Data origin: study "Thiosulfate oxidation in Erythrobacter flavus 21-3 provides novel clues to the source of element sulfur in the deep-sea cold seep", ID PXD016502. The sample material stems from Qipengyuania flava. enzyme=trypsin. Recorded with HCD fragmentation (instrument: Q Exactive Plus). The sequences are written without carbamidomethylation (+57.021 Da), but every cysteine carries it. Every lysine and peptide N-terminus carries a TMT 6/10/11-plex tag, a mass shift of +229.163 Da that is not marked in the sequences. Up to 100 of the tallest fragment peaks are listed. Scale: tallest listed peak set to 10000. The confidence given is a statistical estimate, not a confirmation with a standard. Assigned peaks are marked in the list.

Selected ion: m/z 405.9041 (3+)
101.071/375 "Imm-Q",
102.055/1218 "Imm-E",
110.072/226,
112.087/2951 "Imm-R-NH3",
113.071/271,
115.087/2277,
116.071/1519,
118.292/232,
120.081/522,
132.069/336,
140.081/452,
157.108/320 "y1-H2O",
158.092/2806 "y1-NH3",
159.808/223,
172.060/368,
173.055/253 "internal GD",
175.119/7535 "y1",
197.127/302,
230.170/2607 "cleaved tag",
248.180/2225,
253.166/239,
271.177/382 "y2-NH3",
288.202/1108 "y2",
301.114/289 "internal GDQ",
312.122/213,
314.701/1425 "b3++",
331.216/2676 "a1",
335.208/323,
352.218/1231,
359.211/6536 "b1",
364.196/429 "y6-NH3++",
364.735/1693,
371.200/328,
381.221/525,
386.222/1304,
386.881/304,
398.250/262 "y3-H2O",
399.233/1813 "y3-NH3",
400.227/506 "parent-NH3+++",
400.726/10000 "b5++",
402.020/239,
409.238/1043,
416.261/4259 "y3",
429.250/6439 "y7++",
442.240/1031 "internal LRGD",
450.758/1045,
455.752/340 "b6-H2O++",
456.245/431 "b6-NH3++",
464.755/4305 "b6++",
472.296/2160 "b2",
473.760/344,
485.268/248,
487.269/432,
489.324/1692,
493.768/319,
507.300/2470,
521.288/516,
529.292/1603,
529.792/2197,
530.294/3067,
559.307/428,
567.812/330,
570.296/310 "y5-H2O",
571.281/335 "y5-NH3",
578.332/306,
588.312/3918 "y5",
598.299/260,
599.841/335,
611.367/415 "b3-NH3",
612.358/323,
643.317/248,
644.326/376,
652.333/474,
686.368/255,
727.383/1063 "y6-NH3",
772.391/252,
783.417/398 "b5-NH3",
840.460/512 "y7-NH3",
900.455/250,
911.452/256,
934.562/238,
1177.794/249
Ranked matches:
#1 ELRGDQLR: 0.99
Calculated mass: 1214.6934 Da | Error: -2.4 ppm | Explained intensity: 67% | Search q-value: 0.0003 | Organism: Qipengyuania flava | Observed mass: 1214.690 Da | Order not shown by the fragments: G4-D5